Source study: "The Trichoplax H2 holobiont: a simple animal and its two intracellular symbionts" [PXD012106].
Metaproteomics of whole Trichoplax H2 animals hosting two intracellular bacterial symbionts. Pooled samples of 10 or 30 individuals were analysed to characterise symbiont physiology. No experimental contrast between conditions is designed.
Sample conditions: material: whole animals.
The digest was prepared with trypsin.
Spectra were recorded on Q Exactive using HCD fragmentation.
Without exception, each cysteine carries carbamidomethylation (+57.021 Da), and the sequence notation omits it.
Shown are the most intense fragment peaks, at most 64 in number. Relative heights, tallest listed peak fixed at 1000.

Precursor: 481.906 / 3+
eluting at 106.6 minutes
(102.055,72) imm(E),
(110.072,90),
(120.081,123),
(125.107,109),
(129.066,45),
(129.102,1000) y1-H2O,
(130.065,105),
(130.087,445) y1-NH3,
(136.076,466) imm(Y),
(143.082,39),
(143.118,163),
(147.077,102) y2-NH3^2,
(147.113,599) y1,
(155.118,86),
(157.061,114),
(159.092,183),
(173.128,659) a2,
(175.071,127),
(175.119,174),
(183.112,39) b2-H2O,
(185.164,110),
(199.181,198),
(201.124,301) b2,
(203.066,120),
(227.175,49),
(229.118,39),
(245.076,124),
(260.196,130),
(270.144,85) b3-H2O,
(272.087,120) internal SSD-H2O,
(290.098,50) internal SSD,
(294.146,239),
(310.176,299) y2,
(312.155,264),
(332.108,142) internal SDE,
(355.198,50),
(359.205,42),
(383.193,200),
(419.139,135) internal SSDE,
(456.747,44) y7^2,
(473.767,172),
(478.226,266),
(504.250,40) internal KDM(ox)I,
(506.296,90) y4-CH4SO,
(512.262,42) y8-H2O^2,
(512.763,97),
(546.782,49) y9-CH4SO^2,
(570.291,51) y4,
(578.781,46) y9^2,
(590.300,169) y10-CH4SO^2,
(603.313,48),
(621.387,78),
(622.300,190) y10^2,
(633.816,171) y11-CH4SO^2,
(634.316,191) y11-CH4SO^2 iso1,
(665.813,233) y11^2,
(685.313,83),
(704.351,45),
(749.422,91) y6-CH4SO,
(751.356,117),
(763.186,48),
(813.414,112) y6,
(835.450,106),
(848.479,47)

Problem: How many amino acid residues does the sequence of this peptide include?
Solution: Residues: 12.

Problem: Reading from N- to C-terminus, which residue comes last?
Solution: That is lysine (K).

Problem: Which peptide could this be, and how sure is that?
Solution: LSSDEVKDM(ox)IYK [confident]